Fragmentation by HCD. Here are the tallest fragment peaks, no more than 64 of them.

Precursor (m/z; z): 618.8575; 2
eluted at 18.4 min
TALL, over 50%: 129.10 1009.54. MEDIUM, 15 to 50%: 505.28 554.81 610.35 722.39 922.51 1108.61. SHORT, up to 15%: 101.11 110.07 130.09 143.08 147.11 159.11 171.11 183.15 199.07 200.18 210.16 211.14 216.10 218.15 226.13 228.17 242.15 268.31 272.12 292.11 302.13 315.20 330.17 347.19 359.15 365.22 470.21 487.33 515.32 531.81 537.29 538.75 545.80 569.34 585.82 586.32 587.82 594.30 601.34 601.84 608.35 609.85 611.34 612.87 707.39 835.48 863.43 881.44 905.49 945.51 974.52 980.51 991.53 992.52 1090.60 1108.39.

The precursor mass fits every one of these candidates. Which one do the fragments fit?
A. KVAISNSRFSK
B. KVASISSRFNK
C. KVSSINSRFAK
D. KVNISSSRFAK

Chosen: C (KVSSINSRFAK).

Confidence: almost certain
Peak assignments: a1+ (101.11), y1-H2O+ (129.10), y1-NH3+ (130.09), y1+ (147.11), a2+ (200.18), b2-H2O+ (210.16), b2-NH3+ (211.14), y2+ (218.15), b2+ (228.17), b3+ (315.20), y3+ (365.22), a5+ (487.33), y9++ (505.28), b5+ (515.32), b10-NH3++ (537.29), b10++ (545.80), y10++ (554.81), y5+ (608.35), precursor-H2O++ (609.85), precursor-NH3++ (610.35), y6+ (722.39), y7+ (835.48), y8-NH3+ (905.49), y8+ (922.51), y9-H2O+ (991.53), y9-NH3+ (992.52), y9+ (1009.54), b10+ (1090.60), y10+ (1108.61)